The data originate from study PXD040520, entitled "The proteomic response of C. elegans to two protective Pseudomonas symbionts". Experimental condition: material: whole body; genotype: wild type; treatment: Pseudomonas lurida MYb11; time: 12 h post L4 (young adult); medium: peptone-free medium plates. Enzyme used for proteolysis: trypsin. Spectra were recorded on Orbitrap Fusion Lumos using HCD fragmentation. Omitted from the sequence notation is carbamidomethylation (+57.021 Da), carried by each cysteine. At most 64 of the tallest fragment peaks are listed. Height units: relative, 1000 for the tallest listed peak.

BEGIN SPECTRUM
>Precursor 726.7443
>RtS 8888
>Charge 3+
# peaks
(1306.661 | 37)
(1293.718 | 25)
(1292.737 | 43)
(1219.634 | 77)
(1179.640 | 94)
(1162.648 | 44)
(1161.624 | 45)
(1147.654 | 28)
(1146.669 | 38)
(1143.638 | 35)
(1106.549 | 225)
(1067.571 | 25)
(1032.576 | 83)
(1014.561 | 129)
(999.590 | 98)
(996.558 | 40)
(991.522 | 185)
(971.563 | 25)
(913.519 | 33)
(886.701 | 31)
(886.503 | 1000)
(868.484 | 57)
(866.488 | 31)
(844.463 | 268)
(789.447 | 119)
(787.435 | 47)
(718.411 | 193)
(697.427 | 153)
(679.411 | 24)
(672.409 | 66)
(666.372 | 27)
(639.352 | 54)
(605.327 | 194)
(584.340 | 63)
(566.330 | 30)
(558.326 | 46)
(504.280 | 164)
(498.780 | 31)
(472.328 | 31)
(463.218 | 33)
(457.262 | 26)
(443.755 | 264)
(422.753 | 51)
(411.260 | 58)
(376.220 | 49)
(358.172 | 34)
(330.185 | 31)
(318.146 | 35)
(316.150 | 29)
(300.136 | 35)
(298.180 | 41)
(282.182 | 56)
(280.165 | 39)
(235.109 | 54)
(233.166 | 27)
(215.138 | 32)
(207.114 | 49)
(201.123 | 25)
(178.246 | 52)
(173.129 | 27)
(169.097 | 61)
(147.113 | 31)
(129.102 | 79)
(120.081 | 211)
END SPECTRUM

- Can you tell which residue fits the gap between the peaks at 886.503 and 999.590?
  The peaks are 113.087 apart, matching leucine or isoleucine (L/I) with residue mass 113.084.

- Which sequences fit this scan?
  1) ASKPSLIFSTFLPALTGAQTK, near certain

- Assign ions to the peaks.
  y9 886.503, y9++ 443.755, imm F 120.081, y6 605.327, y7 718.411, y5 504.280, b7 697.427, b10-H2O 1014.561, y8 789.447, y10 999.590, b11 1179.640, b10 1032.576, y1-H2O 129.102, b6 584.340, int. PA 169.097, int. PSLI 411.260, y9-H2O 868.484, int. LPA 282.182, int. FS 235.109, b8++ 422.753, int. FS-CO 207.114, y3 376.220, b11-H2O 1161.624, b12 1292.737, int. PSL 298.180, int. PSL-H2O 280.165, y11 1146.669, int. TGAQ 358.172, b9-H2O 913.519, int. LT 215.138, b17++ 866.488, y1 147.113, b6-H2O 566.330, int. SL-CO 173.129, b9-H2O++ 457.262, int. SL 201.123, b7-H2O 679.411

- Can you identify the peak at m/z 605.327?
  m/z 605.327 corresponds to y6, i.e. the last 6 residues (TGAQTK), charge 1+.

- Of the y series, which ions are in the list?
  y1, y3, y5, y6, y7, y8, y9, y10 and y11.